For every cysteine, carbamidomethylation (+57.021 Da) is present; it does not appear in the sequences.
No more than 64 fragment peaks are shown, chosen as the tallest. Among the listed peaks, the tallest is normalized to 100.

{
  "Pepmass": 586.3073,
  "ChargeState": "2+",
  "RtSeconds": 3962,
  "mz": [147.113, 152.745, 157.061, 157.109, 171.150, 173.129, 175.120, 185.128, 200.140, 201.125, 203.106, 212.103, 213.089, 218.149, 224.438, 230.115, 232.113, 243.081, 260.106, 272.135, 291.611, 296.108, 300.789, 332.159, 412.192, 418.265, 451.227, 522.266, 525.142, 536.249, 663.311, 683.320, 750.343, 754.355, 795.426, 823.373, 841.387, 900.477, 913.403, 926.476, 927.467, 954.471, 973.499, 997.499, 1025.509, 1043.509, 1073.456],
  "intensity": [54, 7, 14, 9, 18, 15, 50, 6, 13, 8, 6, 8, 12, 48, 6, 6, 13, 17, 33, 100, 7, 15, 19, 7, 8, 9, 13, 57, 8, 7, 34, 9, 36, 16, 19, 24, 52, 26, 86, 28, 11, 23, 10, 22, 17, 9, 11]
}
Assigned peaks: y(1) +K 147.113, y(2) +A 218.149, y(4) +SI 418.265, y(8) 900.477, b(2) +RN[Deamidated] 272.135, b(4) +TY 536.249, b(5) +F 683.320, b(6) +A 754.355, b(7) +S 841.387, b(8) +I 954.471, b(9) +A 1025.509, y(2)-H2O 200.140, y(2)-NH3 201.125, y(9)-H2O 997.499, b(7)-H2O 823.373, b(7)-H2O^2 412.192, a(8) 926.476, int. IA 185.128
Sequence: RN[Deamidated]TYFASIAK (0.99)
Modifications: deamidation on N2; Share of listed intensity explained: 46%; From protein: Medium-chain specific acyl-CoA dehydrogenase, mitochondrial (Acadm, P08503); Organism: Rattus norvegicus; Observed mass: 1170.600 Da; Order not fixed by the main ion series: R1-N2, T3-Y4

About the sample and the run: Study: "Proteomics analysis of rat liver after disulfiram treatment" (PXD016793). The sample analysed here came from Rattus norvegicus. Sample conditions: strain: Sprague-Dawley; material: liver; treatment: none (standard diet alone); dose: 0 mg/kg body weight; medium: standard diet; time: 12 weeks. Digestion enzyme: trypsin. Instrument used: Q Exactive. Fragmentation used: HCD.